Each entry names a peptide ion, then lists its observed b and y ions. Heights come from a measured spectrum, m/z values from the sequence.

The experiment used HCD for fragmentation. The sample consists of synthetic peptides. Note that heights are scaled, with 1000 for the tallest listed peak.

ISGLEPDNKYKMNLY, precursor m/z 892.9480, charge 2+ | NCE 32
182.081 [71] y1; 201.123 [214] b2; 258.145 [1000] b3;
295.165 [143] y2; 371.229 [255] b4; 409.208 [41] y3;
500.271 [204] b5; 537.276 [41] y8++; 540.249 [20] y4;
594.790 [51] y9++; 623.327 [31] b11++; 643.316 [235] y10++;
668.344 [235] y5; 688.848 [41] b12++; 707.837 [20] y11++;
712.351 [20] b7; 745.869 [71] b13++; 764.379 [10] y12++;
792.890 [82] y13++; 802.411 [71] b14++; 831.407 [143] y6;
836.406 [71] y14++; 954.489 [20] b9; 959.502 [51] y7;
1073.545 [92] y8; 1117.552 [51] b10; 1188.572 [41] y9;
1245.647 [51] b11; 1285.625 [551] y10; 1376.688 [20] b12;
1414.667 [61] y11; 1490.731 [20] b13; 1584.773 [10] y13

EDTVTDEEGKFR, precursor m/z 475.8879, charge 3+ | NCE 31
175.119 [50] y1; 245.077 [80] b2; 254.156 [20] y4++;
318.677 [20] y5++; 322.187 [60] y2; 346.124 [50] b3;
383.198 [110] y6++; 440.712 [210] y7++; 450.282 [20] y3;
491.235 [1000] y8++; 507.304 [150] y4; 540.770 [180] y9++;
591.293 [70] y10++; 636.346 [130] y5; 648.807 [30] y11++;
765.389 [120] y6; 880.416 [90] y7; 981.464 [110] y8

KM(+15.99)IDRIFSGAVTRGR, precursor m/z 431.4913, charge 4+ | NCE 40
175.119 [676] y1; 194.624 [27] y3++; 195.114 [135] b3++;
232.140 [243] y2; 245.148 [108] y4++; 276.138 [27] b2;
294.682 [81] y5++; 330.201 [54] y6++; 358.712 [270] y7++;
402.228 [514] y8++; 407.239 [1000] y11+++; 445.581 [297] y12+++;
445.908 [162] b12+++; 475.762 [811] y9++; 483.276 [973] y13+++;
489.289 [108] y4; 532.304 [729] y10++; 660.350 [216] b5;
716.416 [108] y7; 803.448 [54] y8; 950.517 [27] y9

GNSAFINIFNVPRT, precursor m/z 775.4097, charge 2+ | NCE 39
172.072 [380] b2; 259.104 [370] b3; 276.167 [50] y2;
330.141 [150] b4; 373.219 [1000] y3; 472.288 [240] y4;
477.209 [70] b5; 586.331 [300] y5; 590.293 [20] b6;
733.399 [650] y6; 846.483 [270] y7; 960.526 [780] y8;
1073.610 [500] y9; 1220.679 [330] y10; 1291.716 [60] y11;
1378.748 [30] y12

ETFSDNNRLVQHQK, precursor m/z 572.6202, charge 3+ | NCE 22
231.098 [100] b2; 275.171 [20] y2; 465.198 [20] b4;
511.796 [50] y8++; 540.289 [70] y4; 568.818 [180] y9++;
626.331 [360] y10++; 639.357 [40] y5; 669.847 [960] y11++;
743.381 [1000] y12++; 785.374 [20] b13++; 793.905 [110] y13++

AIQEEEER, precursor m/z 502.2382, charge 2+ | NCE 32
175.119 [180] y1; 185.128 [310] b2; 304.162 [250] y2;
313.187 [70] b3; 410.178 [320] y6++; 433.204 [210] y3;
466.720 [30] y7++; 562.247 [300] y4; 691.289 [640] y5;
819.348 [1000] y6

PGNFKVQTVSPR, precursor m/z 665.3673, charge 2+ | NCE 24
155.081 [40] b2; 175.119 [50] y1; 269.124 [310] b3;
272.172 [170] y2; 359.204 [410] y3; 416.193 [340] b4;
458.272 [140] y4; 531.309 [50] y9++; 544.288 [410] b5;
559.320 [310] y5; 588.330 [450] y10++; 616.841 [370] y11++;
643.356 [350] b6; 687.378 [650] y6; 771.415 [190] b7;
786.447 [1000] y7; 914.542 [570] y8; 971.531 [200] b9;
1058.563 [60] b10; 1061.610 [220] y9

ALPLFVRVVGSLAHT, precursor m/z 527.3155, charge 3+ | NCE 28
185.128 [211] b2; 257.124 [79] y2; 519.806 [79] y10++;
570.350 [26] b11++; 585.299 [53] y6; 593.341 [500] y11++;
649.883 [211] y12++; 698.409 [1000] y13++; 1139.693 [53] b11

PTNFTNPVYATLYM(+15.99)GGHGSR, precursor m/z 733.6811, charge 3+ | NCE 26
175.119 [40] y1; 199.108 [320] b2; 228.619 [20] y4++;
262.151 [30] y2; 285.641 [30] y6++; 313.151 [250] b3;
319.172 [130] y3; 359.158 [40] y7++; 440.690 [190] y8++;
456.231 [50] y4; 460.219 [180] b4; 497.232 [150] y9++;
513.253 [60] y5; 547.756 [150] y10++; 561.267 [120] b5;
570.274 [390] y6; 583.275 [100] y11++; 664.806 [240] y12++;
675.310 [670] b6; 714.340 [40] y13++; 717.310 [390] y7;
762.867 [1000] y14++; 819.888 [320] y15++; 870.412 [620] y16++;
871.431 [510] b8; 880.373 [880] y8; 940.935 [90] b17++;
943.946 [380] y17++; 969.446 [30] b18++; 993.457 [290] y9;
1000.968 [580] y18++; 1034.494 [40] b9; 1051.492 [190] y19++;
1094.505 [330] y10; 1105.531 [80] b10; 1165.542 [300] y11;
1206.579 [130] b11; 1328.605 [290] y12; 1524.726 [50] y14

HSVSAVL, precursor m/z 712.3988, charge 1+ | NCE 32
225.098 [1000] b2; 231.170 [30] y2; 324.167 [450] b3;
411.199 [220] b4; 482.236 [680] b5; 488.308 [20] y5;
581.304 [700] b6

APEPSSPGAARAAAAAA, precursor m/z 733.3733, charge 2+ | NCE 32
169.097 [240] b2; 298.140 [290] b3; 395.193 [10] b4;
449.249 [260] y11++; 482.225 [30] b5; 492.765 [110] y12++;
569.257 [70] b6; 584.807 [560] y14++; 601.342 [140] y7;
649.328 [30] y15++; 672.379 [200] y8; 688.849 [30] b16++;
697.855 [80] y16++; 743.416 [90] y9; 794.368 [10] b9;
800.437 [130] y10; 897.490 [1000] y11; 984.522 [210] y12;
1071.554 [170] y13; 1168.607 [610] y14; 1297.650 [160] y15